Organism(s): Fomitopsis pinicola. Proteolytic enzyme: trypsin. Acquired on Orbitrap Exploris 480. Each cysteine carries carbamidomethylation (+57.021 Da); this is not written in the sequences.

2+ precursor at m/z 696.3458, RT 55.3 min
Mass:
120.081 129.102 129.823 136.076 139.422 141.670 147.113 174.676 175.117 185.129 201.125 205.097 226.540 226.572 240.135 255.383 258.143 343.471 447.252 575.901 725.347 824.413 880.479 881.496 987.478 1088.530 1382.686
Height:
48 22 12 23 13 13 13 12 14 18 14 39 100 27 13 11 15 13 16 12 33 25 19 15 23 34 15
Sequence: FGVTYVDYATQK - 99%
Modifications: none
Precursor error: +0.1 ppm
Backbone bonds with an ion: 7 of 11
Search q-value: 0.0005
Observed mass: 1390.677 Da
Residues the ladder does not order: F1-G2, D7-Y8, A9-Q11
Ions assigned: 120.081 = F immonium | 205.097 = b2 | 1088.530 = y9 | 725.347 = y6 | 824.413 = y7 | 987.478 = y8 | 136.076 = Y immonium | 129.102 = y1-H2O | 447.252 = y4 | 258.143 = y2-NH3 | 201.125 = int VT | 147.113 = y1